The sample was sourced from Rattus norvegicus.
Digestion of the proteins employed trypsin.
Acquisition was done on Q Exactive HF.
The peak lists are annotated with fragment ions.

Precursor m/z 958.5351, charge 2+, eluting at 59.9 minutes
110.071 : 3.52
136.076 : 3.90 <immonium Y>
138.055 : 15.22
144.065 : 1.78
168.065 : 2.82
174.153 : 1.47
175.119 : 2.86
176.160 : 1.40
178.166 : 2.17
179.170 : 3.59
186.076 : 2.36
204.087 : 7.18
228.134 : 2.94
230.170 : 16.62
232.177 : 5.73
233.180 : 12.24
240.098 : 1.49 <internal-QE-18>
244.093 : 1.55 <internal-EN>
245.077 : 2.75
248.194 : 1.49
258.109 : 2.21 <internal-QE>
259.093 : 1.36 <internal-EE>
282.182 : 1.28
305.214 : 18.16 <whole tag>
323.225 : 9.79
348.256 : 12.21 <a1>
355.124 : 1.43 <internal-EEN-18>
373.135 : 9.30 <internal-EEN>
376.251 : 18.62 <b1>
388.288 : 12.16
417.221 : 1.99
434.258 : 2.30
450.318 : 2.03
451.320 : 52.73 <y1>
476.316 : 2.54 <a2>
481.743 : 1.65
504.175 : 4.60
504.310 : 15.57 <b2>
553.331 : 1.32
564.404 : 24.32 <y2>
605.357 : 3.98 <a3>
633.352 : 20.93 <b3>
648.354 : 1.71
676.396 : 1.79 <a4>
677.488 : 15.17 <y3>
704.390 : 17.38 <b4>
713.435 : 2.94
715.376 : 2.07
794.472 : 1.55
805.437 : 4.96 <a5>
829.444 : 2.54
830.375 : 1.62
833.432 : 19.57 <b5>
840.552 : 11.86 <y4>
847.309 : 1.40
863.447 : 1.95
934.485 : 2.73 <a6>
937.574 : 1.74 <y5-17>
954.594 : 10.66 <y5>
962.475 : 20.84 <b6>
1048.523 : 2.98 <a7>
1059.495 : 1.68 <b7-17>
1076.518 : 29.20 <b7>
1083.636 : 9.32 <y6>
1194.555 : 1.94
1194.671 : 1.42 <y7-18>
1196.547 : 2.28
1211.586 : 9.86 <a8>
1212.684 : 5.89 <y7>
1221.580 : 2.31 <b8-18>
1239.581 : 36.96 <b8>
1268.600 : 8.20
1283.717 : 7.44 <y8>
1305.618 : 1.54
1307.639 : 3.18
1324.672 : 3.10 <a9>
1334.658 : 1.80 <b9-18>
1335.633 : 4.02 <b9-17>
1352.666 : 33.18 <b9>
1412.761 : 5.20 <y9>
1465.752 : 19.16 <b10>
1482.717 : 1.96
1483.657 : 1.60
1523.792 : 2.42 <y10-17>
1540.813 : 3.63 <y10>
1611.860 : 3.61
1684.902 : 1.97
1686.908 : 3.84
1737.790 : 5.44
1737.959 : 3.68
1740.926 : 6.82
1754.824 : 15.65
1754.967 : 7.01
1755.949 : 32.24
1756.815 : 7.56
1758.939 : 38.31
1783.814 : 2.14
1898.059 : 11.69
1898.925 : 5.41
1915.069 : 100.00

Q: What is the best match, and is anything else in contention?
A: [+304.2071]-AQEAEENYLIK[+304.2071] (confidence 0.99)

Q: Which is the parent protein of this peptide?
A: Ecotropic viral integration site 5 (Evi5, A0A8I5ZM01), residues 493 to 503.

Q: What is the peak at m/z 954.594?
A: That peak, m/z 954.594, is y5: the last 5 residues (NYLIK), charge 1+.

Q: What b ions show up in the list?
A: b1, b2, b3, b4, b5, b6, b7, b8, b9 and b10.

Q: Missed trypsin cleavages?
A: No, none.